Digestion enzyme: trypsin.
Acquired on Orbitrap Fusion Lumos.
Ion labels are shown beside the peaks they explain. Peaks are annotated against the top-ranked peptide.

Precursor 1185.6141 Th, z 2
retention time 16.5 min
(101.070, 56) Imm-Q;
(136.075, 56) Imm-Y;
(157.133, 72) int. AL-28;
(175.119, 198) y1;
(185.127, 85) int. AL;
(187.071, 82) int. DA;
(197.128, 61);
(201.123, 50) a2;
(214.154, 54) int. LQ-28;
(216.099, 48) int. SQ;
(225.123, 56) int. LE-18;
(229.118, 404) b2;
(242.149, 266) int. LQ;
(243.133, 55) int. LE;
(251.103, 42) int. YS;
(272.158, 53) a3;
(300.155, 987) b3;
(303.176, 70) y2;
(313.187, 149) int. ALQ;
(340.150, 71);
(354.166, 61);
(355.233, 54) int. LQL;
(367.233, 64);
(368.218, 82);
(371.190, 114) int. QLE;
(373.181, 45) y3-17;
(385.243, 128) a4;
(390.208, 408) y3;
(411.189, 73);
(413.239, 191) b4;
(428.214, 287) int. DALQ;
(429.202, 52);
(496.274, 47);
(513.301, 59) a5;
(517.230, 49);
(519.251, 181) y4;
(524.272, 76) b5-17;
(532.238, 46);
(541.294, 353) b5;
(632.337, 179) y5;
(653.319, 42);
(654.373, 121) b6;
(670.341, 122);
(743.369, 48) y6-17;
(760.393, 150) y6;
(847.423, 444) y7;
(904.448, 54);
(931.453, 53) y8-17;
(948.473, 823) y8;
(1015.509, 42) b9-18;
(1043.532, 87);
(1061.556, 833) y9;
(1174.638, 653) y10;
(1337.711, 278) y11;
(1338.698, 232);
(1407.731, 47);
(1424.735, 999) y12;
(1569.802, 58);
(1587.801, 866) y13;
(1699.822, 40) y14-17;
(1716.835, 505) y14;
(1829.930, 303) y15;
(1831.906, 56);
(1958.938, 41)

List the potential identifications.
IDALQLEYSYLLTSQLESQR 0.99

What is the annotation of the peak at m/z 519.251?
The ion observed at m/z 519.251 is y4. It represents the last 4 residues (ESQR), charge 1+.

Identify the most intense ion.
At m/z 1424.735: y12, corresponding to the last 12 residues (SYLLTSQLESQR), charge 1+.

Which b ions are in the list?
b2, b3, b4, b5 and b6.

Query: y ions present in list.
y1, y2, y3, y4, y5, y6, y7, y8, y9, y10, y11, y12, y13, y14 and y15.